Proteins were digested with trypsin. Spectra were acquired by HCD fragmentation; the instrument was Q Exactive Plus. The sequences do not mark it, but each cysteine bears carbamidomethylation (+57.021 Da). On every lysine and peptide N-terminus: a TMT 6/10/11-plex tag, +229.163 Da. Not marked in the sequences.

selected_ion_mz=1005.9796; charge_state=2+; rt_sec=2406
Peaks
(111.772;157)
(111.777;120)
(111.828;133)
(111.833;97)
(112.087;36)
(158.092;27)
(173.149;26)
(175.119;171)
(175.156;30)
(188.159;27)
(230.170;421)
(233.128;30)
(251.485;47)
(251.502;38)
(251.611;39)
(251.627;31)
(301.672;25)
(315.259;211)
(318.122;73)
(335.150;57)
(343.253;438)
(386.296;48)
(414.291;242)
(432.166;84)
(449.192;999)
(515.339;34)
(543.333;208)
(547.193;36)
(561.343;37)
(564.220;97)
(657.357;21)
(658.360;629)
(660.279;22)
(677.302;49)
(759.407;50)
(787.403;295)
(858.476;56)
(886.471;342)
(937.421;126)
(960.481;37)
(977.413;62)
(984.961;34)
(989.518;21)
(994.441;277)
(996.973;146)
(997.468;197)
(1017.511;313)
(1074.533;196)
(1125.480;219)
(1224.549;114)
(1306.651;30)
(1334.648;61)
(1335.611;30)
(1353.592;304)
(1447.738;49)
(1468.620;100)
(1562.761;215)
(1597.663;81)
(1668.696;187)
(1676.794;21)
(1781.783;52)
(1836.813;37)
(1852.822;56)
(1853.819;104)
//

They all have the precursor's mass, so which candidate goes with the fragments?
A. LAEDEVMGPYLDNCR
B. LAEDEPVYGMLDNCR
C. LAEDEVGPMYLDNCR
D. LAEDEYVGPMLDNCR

A, that is, LAEDEVMGPYLDNCR. Count the b and y ions that match: 25 for A, 20 for B, 22 for C and 20 for D.

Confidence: 99%
Fragment annotation:
- 175.119: y1+
- 335.150: y2+
- 449.192: y3+
- 564.220: y4+
- 677.302: y5+
- 937.421: y7+
- 994.441: y8+
- 1125.480: y9+
- 1224.549: y10+
- 1353.592: y11+
- 1468.620: y12+
- 1597.663: y13+
- 1668.696: y14+
- 343.253: b1+
- 414.291: b2+
- 543.333: b3+
- 658.360: b4+
- 787.403: b5+
- 886.471: b6+
- 1017.511: b7+
- 1074.533: b8+
- 1334.648: b10+
- 1447.738: b11+
- 1562.761: b12+
- 1676.794: b13+
- 158.092: y1-NH3+
- 318.122: y2-NH3+
- 432.166: y3-NH3+
- 547.193: y4-NH3+
- 660.279: y5-NH3+
- 977.413: y8-NH3+
- 315.259: a1+
- 386.296: a2+
- 515.339: a3+
- 759.407: a5+
- 858.476: a6+
- 989.518: a7+
- 1306.651: a10+
- 996.973: precursor-H2O++
- 997.468: precursor-NH3++
- 112.087: immonium R-NH3
- 230.170: cleaved tag